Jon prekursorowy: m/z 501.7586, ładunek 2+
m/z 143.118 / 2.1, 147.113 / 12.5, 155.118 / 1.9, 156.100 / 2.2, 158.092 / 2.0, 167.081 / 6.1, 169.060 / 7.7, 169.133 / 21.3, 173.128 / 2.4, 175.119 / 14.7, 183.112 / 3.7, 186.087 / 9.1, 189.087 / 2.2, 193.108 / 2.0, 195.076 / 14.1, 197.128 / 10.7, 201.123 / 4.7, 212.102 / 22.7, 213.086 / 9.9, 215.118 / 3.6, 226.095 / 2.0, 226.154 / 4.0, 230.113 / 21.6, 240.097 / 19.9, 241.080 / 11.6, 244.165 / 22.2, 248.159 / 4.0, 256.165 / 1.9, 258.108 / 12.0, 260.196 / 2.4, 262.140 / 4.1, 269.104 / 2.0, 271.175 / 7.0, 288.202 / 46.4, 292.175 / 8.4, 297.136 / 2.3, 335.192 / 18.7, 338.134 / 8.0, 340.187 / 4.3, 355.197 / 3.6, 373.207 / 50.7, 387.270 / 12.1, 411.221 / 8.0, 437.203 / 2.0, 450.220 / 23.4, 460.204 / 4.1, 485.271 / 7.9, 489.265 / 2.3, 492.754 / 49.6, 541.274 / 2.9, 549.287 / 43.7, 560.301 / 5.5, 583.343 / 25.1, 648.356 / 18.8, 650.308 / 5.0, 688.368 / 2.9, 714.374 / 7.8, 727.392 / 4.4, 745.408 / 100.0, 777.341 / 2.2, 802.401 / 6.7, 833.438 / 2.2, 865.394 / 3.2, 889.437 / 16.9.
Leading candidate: QEPVVDSTK (secure, 99%)
PTMs: none
Chemical formula: C42H71N11O17
Calculated monoisotopic mass: 1001.5029 Da
Share of listed intensity explained: 58%
Bond coverage: 7 of 8
Measured neutral mass: 1001.503 Da
Assignments:
m/z 143.118 / 2.1 <?>, 147.113 / 12.5 <y1>, 155.118 / 1.9 <?>, 156.100 / 2.2 <?>, 158.092 / 2.0 <?>, 167.081 / 6.1 <?>, 169.060 / 7.7 <?>, 169.133 / 21.3 <int(PV-CO)>, 173.128 / 2.4 <?>, 175.119 / 14.7 <?>, 183.112 / 3.7 <?>, 186.087 / 9.1 <?>, 189.087 / 2.2 <int(ST)>, 193.108 / 2.0 <?>, 195.076 / 14.1 <?>, 197.128 / 10.7 <int(PV)>, 201.123 / 4.7 <?>, 212.102 / 22.7 <?>, 213.086 / 9.9 <?>, 215.118 / 3.6 <?>, 226.095 / 2.0 <?>, 226.154 / 4.0 <?>, 230.113 / 21.6 <a2>, 240.097 / 19.9 <b2-H2O>, 241.080 / 11.6 <b2-NH3>, 244.165 / 22.2 <?>, 248.159 / 4.0 <y2>, 256.165 / 1.9 <?>, 258.108 / 12.0 <b2>, 260.196 / 2.4 <?>, 262.140 / 4.1 <?>, 269.104 / 2.0 <?>, 271.175 / 7.0 <?>, 288.202 / 46.4 <?>, 292.175 / 8.4 <?>, 297.136 / 2.3 <?>, 335.192 / 18.7 <y3>, 338.134 / 8.0 <b3-NH3>, 340.187 / 4.3 <?>, 355.197 / 3.6 <?>, 373.207 / 50.7 <y7²⁺>, 387.270 / 12.1 <?>, 411.221 / 8.0 <int(PVVD)>, 437.203 / 2.0 <b4-NH3>, 450.220 / 23.4 <y4>, 460.204 / 4.1 <?>, 485.271 / 7.9 <?>, 489.265 / 2.3 <?>, 492.754 / 49.6 <p-H2O²⁺>, 541.274 / 2.9 <?>, 549.287 / 43.7 <y5>, 560.301 / 5.5 <?>, 583.343 / 25.1 <?>, 648.356 / 18.8 <y6>, 650.308 / 5.0 <b6-H2O>, 688.368 / 2.9 <?>, 714.374 / 7.8 <?>, 727.392 / 4.4 <y7-H2O>, 745.408 / 100.0 <y7>, 777.341 / 2.2 <?>, 802.401 / 6.7 <?>, 833.438 / 2.2 <?>, 865.394 / 3.2 <?>, 889.437 / 16.9 <?>.

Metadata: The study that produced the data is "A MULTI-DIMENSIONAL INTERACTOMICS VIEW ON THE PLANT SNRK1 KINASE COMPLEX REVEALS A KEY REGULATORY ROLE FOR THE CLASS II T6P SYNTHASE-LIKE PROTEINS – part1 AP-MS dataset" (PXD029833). Organism(s): Arabidopsis thaliana. The study maps the protein interaction landscape of the plant SnRK1 kinase complex in Arabidopsis. This part holds affinity purification–mass spectrometry runs of GSrhino-tagged SnRK1 subunits and interactors, expressed in cell cultures or seedlings, with some experiments using DSP cross-linking or digitonin. The proteins underwent trypsin digestion.